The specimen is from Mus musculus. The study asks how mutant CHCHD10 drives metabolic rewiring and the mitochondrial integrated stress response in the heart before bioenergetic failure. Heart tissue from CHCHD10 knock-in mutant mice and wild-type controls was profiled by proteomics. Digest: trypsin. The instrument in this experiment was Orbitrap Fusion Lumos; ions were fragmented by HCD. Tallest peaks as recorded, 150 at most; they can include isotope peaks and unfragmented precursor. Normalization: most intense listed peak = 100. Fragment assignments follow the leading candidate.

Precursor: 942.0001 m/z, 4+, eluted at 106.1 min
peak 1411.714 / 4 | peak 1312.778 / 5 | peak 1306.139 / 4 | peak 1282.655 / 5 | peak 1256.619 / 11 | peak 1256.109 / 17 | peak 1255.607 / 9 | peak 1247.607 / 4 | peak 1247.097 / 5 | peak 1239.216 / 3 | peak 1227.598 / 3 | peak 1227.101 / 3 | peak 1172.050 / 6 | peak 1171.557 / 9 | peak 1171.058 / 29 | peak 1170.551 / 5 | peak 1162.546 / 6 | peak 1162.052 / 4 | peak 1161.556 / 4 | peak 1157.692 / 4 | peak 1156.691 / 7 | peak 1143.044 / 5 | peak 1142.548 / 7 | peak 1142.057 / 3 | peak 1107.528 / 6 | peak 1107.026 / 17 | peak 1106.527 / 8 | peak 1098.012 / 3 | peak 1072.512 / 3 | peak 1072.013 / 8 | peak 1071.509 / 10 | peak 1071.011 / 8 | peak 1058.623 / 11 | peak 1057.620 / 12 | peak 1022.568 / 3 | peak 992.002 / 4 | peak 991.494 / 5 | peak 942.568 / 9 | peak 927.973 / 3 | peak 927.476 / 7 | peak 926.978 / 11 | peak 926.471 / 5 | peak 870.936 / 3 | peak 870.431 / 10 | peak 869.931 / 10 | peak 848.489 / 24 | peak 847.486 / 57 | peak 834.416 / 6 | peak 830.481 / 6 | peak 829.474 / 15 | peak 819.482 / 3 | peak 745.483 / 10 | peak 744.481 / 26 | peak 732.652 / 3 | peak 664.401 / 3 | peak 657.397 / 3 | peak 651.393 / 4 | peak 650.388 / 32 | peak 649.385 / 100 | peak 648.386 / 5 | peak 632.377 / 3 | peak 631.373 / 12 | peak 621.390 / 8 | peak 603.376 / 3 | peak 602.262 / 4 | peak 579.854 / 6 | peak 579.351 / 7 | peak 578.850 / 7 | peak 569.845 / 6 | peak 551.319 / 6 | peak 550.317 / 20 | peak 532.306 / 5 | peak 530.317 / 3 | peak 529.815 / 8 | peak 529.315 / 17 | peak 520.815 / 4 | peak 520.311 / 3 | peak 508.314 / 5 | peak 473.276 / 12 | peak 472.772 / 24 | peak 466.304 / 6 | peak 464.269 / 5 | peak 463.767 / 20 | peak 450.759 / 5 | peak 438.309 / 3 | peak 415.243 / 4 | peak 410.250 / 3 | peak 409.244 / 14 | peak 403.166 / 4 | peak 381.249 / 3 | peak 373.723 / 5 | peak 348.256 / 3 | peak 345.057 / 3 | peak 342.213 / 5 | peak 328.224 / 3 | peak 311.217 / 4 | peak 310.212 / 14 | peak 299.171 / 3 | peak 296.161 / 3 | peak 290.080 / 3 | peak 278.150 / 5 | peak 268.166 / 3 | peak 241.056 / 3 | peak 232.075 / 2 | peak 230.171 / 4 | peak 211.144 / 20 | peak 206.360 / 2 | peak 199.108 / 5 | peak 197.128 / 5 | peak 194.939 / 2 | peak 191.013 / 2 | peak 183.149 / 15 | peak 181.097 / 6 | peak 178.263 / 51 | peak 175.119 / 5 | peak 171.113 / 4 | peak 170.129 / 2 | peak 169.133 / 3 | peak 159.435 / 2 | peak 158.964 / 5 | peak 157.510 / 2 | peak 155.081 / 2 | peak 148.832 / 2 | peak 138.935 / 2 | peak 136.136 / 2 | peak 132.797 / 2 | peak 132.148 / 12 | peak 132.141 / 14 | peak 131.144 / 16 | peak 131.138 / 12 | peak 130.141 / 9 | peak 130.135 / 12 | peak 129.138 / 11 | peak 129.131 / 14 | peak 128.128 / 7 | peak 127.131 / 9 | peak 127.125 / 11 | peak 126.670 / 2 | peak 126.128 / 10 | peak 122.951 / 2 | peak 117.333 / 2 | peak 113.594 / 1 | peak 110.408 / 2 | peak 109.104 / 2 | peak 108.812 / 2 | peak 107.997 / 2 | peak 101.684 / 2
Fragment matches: 175.12 [y1 +R]; 744.48 [y3 +HK(tmtpro)]; 1022.57 [y5 +YD]; 1282.66 [y7 +ME]; 834.42 [y10++ +QQE]; 869.93 [y11++ +A]; 926.47 [y12++ +L]; 1071.01 [y14++ +C(cam)E]; 1106.53 [y15++ +A]; 1142.06 [y16++ +A]; 1170.55 [y17++ +G]; 1227.10 [y18++ +L]; 1255.61 [y19++ +G]; 550.32 [b3 +(tmtpro)-SGT]; 649.39 [b4 +V]; 847.49 [b6 +PT]; 1057.62 [b8 +PL]; 1156.69 [b9 +V]; 1312.78 [b11 +VG]; 1098.01 [y15-NH3++]; 1161.56 [y17-H2O++]; 1247.10 [y19-NH3++]; 532.31 [b3-H2O]; 631.37 [b4-H2O]; 829.47 [b6-H2O]; 621.39 [a4]; 169.13 [int VP-CO]; 171.11 [int GL]; 181.10 [int PT-H2O]; 183.15 [int PL-CO]; 197.13 [int VP]; 199.11 [int PT]; 211.14 [int PL]; 232.08 [int AC(cam)]; 278.15 [int PTP-H2O]; 290.08 [int C(cam)E]; 296.16 [int PTP]; 299.17 [int GLGA]; 310.21 [int PLV]; 403.17 [int C(cam)EL]; 409.24 [int PTPL]; 466.30 [int PLVVG]; 508.31 [int PTPLV]; 126.13 [reporter ion]; 127.13 [reporter ion]; 127.13 [reporter ion]; 128.13 [reporter ion]; 129.13 [reporter ion]; 129.14 [reporter ion]; 130.14 [reporter ion]; 130.14 [reporter ion]; 131.14 [reporter ion]; 131.14 [reporter ion]; 132.14 [reporter ion]; 132.15 [reporter ion]; 311.22 [int PLV iso1]; 410.25 [int PTPL iso1]; 551.32 [b3 iso1]; 632.38 [b4-H2O iso1]; 650.39 [b4 iso1]; 651.39 [b4 iso2]; 745.48 [y3 iso1]; 830.48 [b6-H2O iso1]; 848.49 [b6 iso1]; 870.43 [y11++ iso1]; 870.94 [y11++ iso2]; 1058.62 [b8 iso1]; 1071.51 [y14++ iso1]; 1072.01 [y14++ iso2]; 1072.51 [y14++ iso3]; 1107.03 [y15++ iso1]; 1107.53 [y15++ iso2]; 1157.69 [b9 iso1]; 1162.05 [y17-H2O++ iso1]; 1162.55 [y17-H2O++ iso2]; 1227.60 [y18++ iso1]; 1247.61 [y19-NH3++ iso1]; 1256.11 [y19++ iso1]; 1256.62 [y19++ iso2]
Match: (tmtpro)-SGTVPTPLVVGLGAAC(cam)ELAQQEMEYDHK(tmtpro)R (confidence 99%)
Modified residues: a TMTpro tag on the N-terminus, carbamidomethylation on C16 and a TMTpro tag on K28 | Molecular formula: C151[13C]14H268N40[15N]4O51S2 | Mass error: +5.1 ppm | Explained intensity: 67% | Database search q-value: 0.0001 | Precursor neutral mass: 3763.971 Da